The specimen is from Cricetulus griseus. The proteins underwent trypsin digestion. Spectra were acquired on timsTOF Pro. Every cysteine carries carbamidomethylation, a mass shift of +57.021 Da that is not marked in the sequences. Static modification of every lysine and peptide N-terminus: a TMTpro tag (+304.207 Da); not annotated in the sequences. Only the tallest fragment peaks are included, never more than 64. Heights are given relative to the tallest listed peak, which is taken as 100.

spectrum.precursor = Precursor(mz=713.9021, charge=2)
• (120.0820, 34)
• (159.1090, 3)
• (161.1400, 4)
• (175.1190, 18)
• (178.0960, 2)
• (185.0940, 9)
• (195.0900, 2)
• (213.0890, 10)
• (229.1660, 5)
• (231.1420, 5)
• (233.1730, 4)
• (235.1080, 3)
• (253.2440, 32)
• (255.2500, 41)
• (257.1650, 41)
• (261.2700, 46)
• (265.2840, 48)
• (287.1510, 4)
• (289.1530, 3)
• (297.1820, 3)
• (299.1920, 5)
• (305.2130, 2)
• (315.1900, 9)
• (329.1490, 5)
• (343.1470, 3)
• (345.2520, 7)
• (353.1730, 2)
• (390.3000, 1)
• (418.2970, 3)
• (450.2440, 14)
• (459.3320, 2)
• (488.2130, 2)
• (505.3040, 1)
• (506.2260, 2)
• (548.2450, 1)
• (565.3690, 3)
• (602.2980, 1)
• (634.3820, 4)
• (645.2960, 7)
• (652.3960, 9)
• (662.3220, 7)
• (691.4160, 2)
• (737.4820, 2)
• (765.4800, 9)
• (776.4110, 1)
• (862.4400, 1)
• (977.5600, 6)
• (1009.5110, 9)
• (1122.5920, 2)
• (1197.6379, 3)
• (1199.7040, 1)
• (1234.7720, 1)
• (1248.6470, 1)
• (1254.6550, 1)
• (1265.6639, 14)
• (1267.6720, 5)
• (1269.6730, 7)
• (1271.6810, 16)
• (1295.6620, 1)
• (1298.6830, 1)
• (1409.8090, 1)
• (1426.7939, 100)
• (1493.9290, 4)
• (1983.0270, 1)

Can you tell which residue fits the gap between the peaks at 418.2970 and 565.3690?
Gap of 147.0720 observed, consistent with residue mass 147.0684 for phenylalanine (F).

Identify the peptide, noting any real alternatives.
  LFSIPDFQR (99%)

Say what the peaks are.
120.0820 Imm-F | 175.1190 y_1 | 305.2130 tag ion | 390.3000 a_1 | 418.2970 b_1 | 450.2440 y_3 | 488.2130 internal PDFQ | 548.2450 y_4-NH3 | 565.3690 b_2 | 634.3820 b_3-H2O | 645.2960 y_5-NH3 | 652.3960 b_3 | 662.3220 y_5 | 737.4820 a_4 | 765.4800 b_4 | 862.4400 y_7 | 977.5600 b_6 | 1009.5110 y_8 | 1426.7939 precursor

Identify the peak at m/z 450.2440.
mz=450.2440; ion=y_3; description=the last 3 residues (FQR), charge 1+

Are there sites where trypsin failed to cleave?
Zero.

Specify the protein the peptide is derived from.
Ubiquitin carboxyl-terminal hydrolase (Usp5, A0A8C2QCW6), residues 344 to 352.